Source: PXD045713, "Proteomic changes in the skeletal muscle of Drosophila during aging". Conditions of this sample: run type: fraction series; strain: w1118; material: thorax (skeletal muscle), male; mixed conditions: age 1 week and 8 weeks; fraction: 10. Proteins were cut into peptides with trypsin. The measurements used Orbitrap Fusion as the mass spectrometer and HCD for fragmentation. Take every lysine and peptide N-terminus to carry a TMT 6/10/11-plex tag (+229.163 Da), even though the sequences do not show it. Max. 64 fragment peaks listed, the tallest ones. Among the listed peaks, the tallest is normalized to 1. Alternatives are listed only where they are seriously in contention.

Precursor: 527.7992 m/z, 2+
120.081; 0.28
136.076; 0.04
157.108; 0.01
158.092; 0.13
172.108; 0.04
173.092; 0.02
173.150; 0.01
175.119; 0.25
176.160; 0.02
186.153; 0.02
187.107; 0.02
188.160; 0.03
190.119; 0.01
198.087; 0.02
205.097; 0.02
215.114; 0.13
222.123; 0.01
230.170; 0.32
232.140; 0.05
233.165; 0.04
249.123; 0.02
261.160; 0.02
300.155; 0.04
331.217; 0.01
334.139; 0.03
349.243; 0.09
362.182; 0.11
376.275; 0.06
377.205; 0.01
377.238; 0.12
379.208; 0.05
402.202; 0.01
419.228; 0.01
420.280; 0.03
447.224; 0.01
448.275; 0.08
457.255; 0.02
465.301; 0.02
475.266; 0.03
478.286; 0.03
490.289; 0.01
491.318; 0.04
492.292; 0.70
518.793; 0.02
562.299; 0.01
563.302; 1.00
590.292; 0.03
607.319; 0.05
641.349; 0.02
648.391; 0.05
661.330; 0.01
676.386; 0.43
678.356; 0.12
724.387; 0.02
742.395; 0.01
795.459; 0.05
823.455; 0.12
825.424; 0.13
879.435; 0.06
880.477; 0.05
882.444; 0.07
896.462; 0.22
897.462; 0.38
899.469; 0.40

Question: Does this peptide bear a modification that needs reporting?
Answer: No, none to report.

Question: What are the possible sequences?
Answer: FADLFGR (99%)

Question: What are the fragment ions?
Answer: y1 +R (175.119) | y2 +G (232.140) | y3 +F (379.208) | y4 +L (492.292) | y5 +D (607.319) | y6 +A (678.356) | b1 +F (377.238) | b2 +A (448.275) | b3 +D (563.302) | b4 +L (676.386) | b5 +F (823.455) | b6 +G (880.477) | y1-H2O (157.108) | y1-NH3 (158.092) | y2-NH3 (215.114) | y3-NH3 (362.182) | y4-NH3 (475.266) | y5-NH3 (590.292) | y6-NH3 (661.330) | a1 (349.243) | a2 (420.280) | a4 (648.391) | a5 (795.459) | p-H2O++ (518.793) | int. FG (205.097) | int. LF-CO (233.165) | int. LF (261.160) | int. ADL (300.155) | int. ADLF (447.224) | F immonium (120.081) | whole tag (230.170)

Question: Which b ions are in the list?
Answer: b1, b2, b3, b4, b5 and b6.